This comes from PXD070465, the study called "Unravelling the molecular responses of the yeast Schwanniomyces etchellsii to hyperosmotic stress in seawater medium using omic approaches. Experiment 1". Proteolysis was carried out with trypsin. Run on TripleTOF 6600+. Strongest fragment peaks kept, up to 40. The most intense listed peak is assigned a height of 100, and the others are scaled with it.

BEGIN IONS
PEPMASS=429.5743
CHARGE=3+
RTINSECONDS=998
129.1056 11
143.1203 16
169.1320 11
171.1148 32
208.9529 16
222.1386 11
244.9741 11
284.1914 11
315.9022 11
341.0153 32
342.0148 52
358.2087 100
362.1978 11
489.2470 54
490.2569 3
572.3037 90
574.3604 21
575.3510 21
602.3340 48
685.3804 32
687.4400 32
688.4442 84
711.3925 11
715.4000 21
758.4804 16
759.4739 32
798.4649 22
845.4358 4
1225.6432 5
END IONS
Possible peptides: {"KNESLLLMPNK": "90%"}
Molecular formula: C56H99N15O17S | Precursor mass error: -4.1 ppm | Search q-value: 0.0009 | Order not fixed by the main ion series: K1-L5, P9-K11
Labelled peaks:
| m/z | ion |
|---|---|
| 358.2087 | y3 |
| 489.2470 | y4 |
| 572.3037 | b5 |
| 602.3340 | y5 |
| 685.3804 | b6 |
| 798.4649 | b7 |